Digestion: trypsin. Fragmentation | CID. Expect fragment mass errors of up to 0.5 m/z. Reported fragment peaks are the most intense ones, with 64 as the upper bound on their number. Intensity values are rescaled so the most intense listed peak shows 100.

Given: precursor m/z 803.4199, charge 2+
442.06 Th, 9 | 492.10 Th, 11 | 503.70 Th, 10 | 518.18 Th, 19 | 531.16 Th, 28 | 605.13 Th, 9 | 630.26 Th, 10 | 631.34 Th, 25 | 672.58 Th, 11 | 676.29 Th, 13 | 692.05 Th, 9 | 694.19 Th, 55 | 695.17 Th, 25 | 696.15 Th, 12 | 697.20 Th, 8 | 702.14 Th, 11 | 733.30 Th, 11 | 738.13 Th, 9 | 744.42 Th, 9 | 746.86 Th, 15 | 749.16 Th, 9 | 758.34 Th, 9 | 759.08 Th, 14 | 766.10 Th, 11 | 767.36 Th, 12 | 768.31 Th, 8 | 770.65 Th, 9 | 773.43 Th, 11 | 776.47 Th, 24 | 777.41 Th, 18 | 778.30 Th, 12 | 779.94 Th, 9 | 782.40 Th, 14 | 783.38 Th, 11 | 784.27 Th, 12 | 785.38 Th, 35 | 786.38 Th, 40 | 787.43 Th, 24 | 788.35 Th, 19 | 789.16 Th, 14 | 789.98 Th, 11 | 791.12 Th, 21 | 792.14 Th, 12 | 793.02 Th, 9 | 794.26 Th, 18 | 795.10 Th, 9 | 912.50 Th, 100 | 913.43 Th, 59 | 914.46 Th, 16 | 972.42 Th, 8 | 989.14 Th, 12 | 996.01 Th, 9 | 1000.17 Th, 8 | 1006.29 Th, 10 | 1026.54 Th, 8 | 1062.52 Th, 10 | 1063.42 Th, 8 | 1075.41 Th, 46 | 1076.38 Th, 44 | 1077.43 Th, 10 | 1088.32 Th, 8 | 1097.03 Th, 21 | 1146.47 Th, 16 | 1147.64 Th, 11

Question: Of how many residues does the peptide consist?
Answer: 15 amino acid residues.

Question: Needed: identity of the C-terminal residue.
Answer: Arginine (R).

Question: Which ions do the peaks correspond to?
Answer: 518.18 is y4, 631.34 is y5 +I, 744.42 is y6 +L, 912.50 is y8 +PA, 1075.41 is y9 +Y, 1146.47 is y10 +A, 531.16 is b6, 694.19 is b7 +Y, 442.06 is b5-H2O, 794.26 is precursor-H2O^2+, 695.17 is b7 iso1, 913.43 is y8 iso1, 1147.64 is y10 iso1

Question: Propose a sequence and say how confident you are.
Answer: AMADAAYPALILETR (0.99)

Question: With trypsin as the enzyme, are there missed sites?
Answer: Zero missed sites.

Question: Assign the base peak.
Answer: The ion at m/z 912.50 is y8, corresponding to the last 8 residues (PALILETR), charge 1+.

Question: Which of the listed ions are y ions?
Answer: y4, y5, y6, y8, y9 and y10.